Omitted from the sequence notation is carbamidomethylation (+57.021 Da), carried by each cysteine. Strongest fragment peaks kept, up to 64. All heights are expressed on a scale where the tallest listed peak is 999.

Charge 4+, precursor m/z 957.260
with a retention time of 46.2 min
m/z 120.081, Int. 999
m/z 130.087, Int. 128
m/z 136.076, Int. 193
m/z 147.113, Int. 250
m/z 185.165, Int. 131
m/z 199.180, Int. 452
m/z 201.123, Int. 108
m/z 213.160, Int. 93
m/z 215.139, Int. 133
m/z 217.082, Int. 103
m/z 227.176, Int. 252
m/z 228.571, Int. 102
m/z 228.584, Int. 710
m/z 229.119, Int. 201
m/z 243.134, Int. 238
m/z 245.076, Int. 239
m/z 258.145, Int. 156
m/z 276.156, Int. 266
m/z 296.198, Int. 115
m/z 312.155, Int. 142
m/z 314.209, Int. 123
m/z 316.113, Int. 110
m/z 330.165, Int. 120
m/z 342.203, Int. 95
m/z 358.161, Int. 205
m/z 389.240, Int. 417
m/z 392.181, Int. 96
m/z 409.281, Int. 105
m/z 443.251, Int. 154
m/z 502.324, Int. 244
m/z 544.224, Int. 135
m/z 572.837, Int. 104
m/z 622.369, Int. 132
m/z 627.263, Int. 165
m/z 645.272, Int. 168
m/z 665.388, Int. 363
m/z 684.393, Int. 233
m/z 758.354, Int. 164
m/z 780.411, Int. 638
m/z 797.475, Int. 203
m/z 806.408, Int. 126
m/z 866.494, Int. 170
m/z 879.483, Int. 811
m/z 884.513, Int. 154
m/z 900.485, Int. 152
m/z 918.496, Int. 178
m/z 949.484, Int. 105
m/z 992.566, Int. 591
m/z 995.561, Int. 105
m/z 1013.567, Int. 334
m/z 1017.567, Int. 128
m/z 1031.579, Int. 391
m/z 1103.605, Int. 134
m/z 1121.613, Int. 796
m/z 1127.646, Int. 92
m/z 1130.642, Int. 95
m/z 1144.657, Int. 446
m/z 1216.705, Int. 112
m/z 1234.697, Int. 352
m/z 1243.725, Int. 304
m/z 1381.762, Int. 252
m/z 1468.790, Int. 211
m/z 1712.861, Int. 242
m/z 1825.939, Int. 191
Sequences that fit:
* LISLEQLSFLVLDEADTLLDESFLELVDYILEK (confidence 99%)
Mods: none; Elemental formula: C177H281N35O58; Theoretical neutral mass: 3825.0115 Da; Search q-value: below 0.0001; Taxon: Homo sapiens; Order not shown by the fragments: L4-Q6, L12-L18, D20-E21
Identified fragments:
* 147.113 = y1 +K
* 276.156 = y2 +E
* 389.240 = y3 +L
* 502.324 = y4 +I
* 665.388 = y5 +Y
* 780.411 = y6 +D
* 879.483 = y7 +V
* 992.566 = y8 +L
* 1121.613 = y9 +E
* 1234.697 = y10 +L
* 1381.762 = y11 +F
* 1468.790 = y12 +S
* 1712.861 = y14 +DE
* 1825.939 = y15 +L
* 227.176 = b2 +LI
* 314.209 = b3 +S
* 684.393 = b6 +LEQ
* 797.475 = b7 +L
* 884.513 = b8 +S
* 1031.579 = b9 +F
* 1144.657 = b10 +L
* 1243.725 = b11 +V
* 130.087 = y1-NH3
* 258.145 = y2-H2O
* 1103.605 = y9-H2O
* 296.198 = b3-H2O
* 409.281 = b4-H2O
* 866.494 = b8-H2O
* 1013.567 = b9-H2O
* 1127.646 = b10-NH3
* 199.180 = a2
* 185.165 = internal-LV-CO
* 201.123 = internal-IS
* 213.160 = internal-LV
* 215.139 = internal-TL
* 217.082 = internal-DT
* 229.119 = internal-LD
* 243.134 = internal-LE
* 245.076 = internal-DE
* 312.155 = internal-SLE-H2O
* 316.113 = internal-DEA
* 330.165 = internal-SLE
* 342.203 = internal-LLD
* 358.161 = internal-LDE
* 392.181 = internal-DYI
* 443.251 = internal-ISLE
* 120.081 = imm. F
* 136.076 = imm. Y

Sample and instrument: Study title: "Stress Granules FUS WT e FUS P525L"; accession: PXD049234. The sample was prepared from Homo sapiens. The sample: material: stress granule immunoprecipitate; genotype: FUS P525L; treatment: anti-GFP pull-down (GFP-G3BP1); stress: sodium arsenite 0.5 mM. The digesting enzyme was trypsin. MS2 spectra: HCD, acquired on Orbitrap Exploris 480.